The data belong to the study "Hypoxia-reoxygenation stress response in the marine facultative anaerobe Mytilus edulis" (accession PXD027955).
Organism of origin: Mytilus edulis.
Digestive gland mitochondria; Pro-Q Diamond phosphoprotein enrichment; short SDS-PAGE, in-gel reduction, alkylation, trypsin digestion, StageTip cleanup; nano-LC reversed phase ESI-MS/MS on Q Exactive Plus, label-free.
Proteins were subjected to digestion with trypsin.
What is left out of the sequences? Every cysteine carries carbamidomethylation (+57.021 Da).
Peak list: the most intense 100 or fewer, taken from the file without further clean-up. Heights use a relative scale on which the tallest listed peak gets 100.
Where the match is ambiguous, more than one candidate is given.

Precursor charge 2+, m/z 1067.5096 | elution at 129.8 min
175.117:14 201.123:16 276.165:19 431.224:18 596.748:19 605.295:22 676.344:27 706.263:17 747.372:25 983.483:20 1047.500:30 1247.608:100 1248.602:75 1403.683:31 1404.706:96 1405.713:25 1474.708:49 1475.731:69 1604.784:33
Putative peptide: unidentified
Measured neutral mass: 2133.005 Da